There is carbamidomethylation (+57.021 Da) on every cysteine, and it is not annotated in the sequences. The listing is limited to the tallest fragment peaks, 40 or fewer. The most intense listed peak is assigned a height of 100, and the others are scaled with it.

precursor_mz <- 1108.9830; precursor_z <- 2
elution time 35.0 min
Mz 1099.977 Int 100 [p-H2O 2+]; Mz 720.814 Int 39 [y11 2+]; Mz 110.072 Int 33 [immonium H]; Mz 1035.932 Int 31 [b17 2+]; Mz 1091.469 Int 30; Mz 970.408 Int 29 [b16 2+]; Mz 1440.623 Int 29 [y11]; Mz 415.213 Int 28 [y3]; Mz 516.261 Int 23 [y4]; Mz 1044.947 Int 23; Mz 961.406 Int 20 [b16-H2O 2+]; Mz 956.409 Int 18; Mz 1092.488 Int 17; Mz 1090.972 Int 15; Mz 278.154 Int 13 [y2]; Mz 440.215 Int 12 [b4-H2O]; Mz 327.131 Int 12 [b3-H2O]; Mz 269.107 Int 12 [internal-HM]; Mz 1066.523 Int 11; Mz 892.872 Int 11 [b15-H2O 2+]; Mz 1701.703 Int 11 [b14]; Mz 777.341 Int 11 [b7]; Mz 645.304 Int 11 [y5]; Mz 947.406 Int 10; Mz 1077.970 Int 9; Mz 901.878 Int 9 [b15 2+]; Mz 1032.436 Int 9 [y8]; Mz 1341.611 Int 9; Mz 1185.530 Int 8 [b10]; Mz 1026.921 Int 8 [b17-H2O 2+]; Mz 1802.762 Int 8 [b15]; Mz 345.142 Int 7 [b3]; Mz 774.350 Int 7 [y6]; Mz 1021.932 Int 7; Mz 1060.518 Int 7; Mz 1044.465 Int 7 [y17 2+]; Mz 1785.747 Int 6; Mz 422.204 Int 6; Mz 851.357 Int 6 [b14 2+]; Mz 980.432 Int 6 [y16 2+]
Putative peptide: EQSIFGDHRDEEEETHMK (0.99)
Modifications: none | Theoretical neutral mass: 2215.9440 Da | Error: +3.3 ppm | Bonds covered: 11 of 17 | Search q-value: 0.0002 | Organism: Homo sapiens | Residues whose order the peaks leave open: I4-D7, H8-D10

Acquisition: The sample analysed here came from Homo sapiens. The sample: strain: SK-MEL-103; material: cells; treatment: bait: FLAG-S-NRAS Q61R; extract: tandem affinity purification (anti-FLAG then S-protein). Proteolysis: trypsin. Mass spectrometer: Q Exactive. Fragmentation method: HCD.